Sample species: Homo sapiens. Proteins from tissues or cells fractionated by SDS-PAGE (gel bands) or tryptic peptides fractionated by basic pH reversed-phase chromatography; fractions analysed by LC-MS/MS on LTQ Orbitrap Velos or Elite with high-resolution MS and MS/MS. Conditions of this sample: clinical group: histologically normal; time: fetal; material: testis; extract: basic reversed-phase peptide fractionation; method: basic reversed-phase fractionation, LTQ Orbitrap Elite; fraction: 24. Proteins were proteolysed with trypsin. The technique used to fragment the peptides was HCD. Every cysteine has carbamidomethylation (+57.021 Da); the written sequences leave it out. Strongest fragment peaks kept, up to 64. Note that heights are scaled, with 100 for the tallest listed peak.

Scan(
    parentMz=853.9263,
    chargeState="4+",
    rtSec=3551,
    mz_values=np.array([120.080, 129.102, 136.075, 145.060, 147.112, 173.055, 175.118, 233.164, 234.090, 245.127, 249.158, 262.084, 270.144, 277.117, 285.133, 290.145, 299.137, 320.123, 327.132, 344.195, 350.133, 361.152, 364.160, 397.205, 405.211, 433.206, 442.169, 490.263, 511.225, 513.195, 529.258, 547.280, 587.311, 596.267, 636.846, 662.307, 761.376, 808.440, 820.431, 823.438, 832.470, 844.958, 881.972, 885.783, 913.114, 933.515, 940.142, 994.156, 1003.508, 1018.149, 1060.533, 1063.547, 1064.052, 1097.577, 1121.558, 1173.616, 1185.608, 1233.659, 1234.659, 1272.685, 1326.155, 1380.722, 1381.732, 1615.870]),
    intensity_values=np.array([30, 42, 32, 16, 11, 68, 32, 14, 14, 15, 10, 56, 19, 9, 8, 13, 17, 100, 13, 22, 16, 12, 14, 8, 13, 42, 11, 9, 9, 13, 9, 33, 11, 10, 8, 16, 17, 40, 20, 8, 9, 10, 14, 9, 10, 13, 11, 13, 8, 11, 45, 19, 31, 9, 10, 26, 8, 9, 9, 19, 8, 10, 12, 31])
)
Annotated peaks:
ion	m/z
imm F	120.08
imm Y	136.08
a1	145.06
b1	173.06
y1	175.12
internal FP	245.13
internal HF	285.13
y2	290.15
internal YY-CO	299.14
b2	320.12
internal YY	327.13
internal PFV	344.20
internal YAD	350.13
internal PEH	364.16
a3	405.21
b3	433.21
internal PEHF	511.23
internal YYAD	513.20
y4	547.28
y10++	587.31
b4	596.27
y11++	636.85
y5	662.31
y6	761.38
y14++	808.44
y21+++	823.44
y15++	881.97
y25+++	994.16
y8	1003.51
y9	1060.53
y18++	1063.55
y18++ M+1	1064.05
y10	1173.62
y11	1272.69
y14	1615.87
Candidate peptides: {"[+43.0058]-EFIYYADVKDPEHFPFVVLGNKVDKEDR": 0.99}
Calculated mass: 3411.6776 Da | Matched intensity: 68% | From protein: Ras-related protein Rab-9B (RAB9B, Q9NP90) | Protein positions: 104-131 | Species: Homo sapiens | Observed mass: 3411.676 Da | Order taken from the database: Y5-D7, V8-D10, P11-H13, P15-V17, N21-K22, K25-E26